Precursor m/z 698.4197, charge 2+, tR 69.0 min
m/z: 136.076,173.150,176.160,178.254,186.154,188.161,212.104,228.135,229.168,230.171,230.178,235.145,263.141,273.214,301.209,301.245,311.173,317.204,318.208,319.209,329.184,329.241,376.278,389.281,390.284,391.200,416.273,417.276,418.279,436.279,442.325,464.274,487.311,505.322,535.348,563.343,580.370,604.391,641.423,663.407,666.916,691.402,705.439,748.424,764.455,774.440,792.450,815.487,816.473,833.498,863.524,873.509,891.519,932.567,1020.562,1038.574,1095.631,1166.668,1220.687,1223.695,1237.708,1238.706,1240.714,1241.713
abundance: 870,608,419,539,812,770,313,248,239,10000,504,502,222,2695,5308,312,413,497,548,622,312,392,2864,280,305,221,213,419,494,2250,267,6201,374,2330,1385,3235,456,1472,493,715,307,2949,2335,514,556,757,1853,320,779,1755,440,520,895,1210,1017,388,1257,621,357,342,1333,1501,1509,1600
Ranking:
1. [TMT6plex]-AYVQTVEK[TMT6plex], 0.99
Mods: a TMT 6/10/11-plex tag on the N-terminus and a TMT 6/10/11-plex tag on K8
Theoretical neutral mass: 1394.8175 Da
Protein: NADH-quinone oxidoreductase subunit D (nuoD, Q24UB8)
Species: Desulfitobacterium hafniense
Termini: one end was not made by the enzyme
Order taken from the database: none
Fragment matches: 136.076 = imm. Y, 228.135 = int(VQ), 230.171 = intact tag, 235.145 = int(YV-CO), 263.141 = int(YV), 273.214 = a1, 301.209 = b1, 311.173 = int(VQT-H2O), 329.184 = int(VQT), 376.278 = y1, 391.200 = int(YVQ), 436.279 = a2, 464.274 = b2, 487.311 = y2-H2O, 505.322 = y2, 535.348 = a3, 563.343 = b3, 604.391 = y3, 663.407 = a4, 691.402 = b4, 705.439 = y4, 764.455 = a5, 774.440 = b5-H2O, 792.450 = b5, 815.487 = y5-H2O, 816.473 = y5-NH3, 833.498 = y5, 863.524 = a6, 873.509 = b6-H2O, 891.519 = b6, 932.567 = y6, 1020.562 = b7, 1095.631 = y7

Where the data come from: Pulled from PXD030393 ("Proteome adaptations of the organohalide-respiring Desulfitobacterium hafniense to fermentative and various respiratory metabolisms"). Biological source: Desulfitobacterium hafniense DCB-2. The sample: strain: DCB-2; material: cells; extract: OFF-Gel peptide fraction; fraction: 07. Protease used: trypsin. MS2 spectra: HCD, acquired on Orbitrap Fusion Lumos.